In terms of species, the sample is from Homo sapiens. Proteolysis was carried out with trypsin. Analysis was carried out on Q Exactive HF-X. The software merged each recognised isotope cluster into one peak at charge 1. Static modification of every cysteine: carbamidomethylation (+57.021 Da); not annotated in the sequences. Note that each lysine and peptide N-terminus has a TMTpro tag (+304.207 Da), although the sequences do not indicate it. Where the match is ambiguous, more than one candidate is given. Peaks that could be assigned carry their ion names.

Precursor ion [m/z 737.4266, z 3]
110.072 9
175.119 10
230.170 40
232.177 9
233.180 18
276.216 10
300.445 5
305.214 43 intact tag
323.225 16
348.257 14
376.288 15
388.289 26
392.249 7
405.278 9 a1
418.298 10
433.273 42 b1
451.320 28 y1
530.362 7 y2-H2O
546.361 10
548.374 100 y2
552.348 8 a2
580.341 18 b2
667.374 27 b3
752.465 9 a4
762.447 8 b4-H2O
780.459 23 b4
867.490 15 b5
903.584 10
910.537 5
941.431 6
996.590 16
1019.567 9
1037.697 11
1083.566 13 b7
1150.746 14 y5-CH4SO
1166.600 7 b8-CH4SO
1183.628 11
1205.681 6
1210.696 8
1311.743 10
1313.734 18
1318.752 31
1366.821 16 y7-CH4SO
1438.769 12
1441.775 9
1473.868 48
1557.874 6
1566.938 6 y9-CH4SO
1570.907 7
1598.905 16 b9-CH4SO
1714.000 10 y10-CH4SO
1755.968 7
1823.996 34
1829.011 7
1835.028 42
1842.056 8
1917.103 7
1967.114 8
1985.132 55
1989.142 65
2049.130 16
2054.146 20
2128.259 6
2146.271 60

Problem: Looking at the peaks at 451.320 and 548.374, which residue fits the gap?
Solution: Delta = 97.054; match: proline (P) (residue mass 97.053).

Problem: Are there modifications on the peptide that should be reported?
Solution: Yep: oxidation on M8.

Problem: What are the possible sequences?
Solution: QFSISESM[Oxidation]KPK
Confidence in the match: almost certain, 99%

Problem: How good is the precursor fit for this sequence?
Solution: The m/z calculates to 737.4272, so the error is -0.8 ppm.

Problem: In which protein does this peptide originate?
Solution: Succinate dehydrogenase assembly factor 3, mitochondrial (SDHAF3, Q9NRP4), residues 114 to 124.